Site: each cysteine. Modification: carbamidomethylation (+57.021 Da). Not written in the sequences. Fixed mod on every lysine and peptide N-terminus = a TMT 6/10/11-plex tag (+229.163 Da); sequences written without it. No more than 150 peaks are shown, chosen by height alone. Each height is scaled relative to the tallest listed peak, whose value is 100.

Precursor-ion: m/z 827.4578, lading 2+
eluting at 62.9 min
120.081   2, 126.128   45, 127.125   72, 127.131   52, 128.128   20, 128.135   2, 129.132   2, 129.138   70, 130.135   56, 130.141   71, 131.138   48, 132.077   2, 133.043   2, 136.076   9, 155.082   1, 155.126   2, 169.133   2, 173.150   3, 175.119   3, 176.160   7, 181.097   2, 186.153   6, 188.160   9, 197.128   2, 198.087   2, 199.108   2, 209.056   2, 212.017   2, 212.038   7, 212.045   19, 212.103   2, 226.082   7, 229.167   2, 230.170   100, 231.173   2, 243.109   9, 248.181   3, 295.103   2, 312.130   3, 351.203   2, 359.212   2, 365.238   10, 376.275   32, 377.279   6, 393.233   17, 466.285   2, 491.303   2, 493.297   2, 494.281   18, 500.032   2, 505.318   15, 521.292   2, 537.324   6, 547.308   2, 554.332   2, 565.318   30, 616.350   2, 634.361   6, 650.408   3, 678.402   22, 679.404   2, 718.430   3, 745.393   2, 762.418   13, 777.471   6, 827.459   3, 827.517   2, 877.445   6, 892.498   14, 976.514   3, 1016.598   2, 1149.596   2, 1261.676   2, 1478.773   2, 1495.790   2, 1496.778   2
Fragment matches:
- 376.275: y1 +K
- 505.318: y2 +E
- 634.361: y3 +E
- 762.418: y4 +Q
- 877.445: y5 +D
- 976.514: y6 +V
- 1261.676: y9 +TAL
- 393.233: b1 +Y
- 494.281: b2 +T
- 565.318: b3 +A
- 678.402: b4 +L
- 777.471: b5 +V
- 892.498: b6 +D
- 1149.596: b8 +QE
- 616.350: y3-H2O
- 745.393: y4-NH3
- 547.308: b3-H2O
- 365.238: a1
- 466.285: a2
- 537.324: a3
- 650.408: a4
- 827.459: p++
- 136.076: imm. Y
- 230.170: tag ion
- 126.128: reporter
- 127.125: reporter
- 127.131: reporter
- 128.128: reporter
- 128.135: reporter
- 129.132: reporter
- 129.138: reporter
- 130.135: reporter
- 130.141: reporter
- 131.138: reporter
- 231.173: tag ion M+1
- 377.279: y1 M+1
- 679.404: b4 M+1
Top hit: YTALVDQEEK, secure
Modifications: only the fixed ones | Chemical formula: C68[13C]8H122N14[15N]2O24 | Precursor mass error: -1.0 ppm | Explained intensity: 86% | Bonds covered: 9 of 9 | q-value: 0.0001 | Organism: Mus musculus

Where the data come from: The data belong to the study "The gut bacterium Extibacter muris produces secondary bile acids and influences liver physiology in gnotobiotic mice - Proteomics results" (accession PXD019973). The sample derives from Mus musculus. Recorded for this sample: material: liver. Proteins were cut into peptides with trypsin. Recorded on Q Exactive HF.